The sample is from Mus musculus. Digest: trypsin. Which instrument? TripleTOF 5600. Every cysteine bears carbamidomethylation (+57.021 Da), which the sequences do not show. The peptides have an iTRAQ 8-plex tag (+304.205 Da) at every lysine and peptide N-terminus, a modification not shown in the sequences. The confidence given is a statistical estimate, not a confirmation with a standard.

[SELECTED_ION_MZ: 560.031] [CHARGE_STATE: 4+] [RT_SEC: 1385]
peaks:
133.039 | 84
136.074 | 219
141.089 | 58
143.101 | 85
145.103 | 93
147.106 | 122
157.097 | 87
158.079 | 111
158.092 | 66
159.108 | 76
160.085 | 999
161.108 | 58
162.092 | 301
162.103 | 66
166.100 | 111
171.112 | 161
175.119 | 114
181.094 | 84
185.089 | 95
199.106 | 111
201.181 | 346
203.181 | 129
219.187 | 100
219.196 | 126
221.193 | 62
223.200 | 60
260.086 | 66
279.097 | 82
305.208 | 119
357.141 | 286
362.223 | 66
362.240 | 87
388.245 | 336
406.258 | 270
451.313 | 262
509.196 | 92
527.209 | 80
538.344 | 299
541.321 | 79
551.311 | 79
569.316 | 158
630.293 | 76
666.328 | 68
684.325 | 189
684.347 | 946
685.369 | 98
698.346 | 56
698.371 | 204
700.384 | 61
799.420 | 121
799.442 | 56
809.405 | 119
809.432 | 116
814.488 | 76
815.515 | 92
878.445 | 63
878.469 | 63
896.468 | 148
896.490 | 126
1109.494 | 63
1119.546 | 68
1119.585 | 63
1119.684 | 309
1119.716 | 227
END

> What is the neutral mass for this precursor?
2236.095 Da, found by subtracting 1.00728 from the m/z and multiplying the difference by 4.

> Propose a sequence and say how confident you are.
TYDPSGDSTLPTCSK (near certain, 99%)

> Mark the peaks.
136.074 -> Imm-Y, 260.086 -> internal SGD, 305.208 -> whole tag, 406.258 -> b1+, 451.313 -> y1+, 538.344 -> y2+, 541.321 -> a2+, 551.311 -> b2-H2O+, 569.316 -> b2+, 666.328 -> b3-H2O+, 684.347 -> b3+, 698.371 -> y3+, 799.420 -> y4+, 878.469 -> y5-H2O+, 896.468 -> y5+, 1109.494 -> b8-H2O+

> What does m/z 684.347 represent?
Ion: b3+. m/z: 684.347. Corresponds to the first 3 residues (TYD), charge 1+.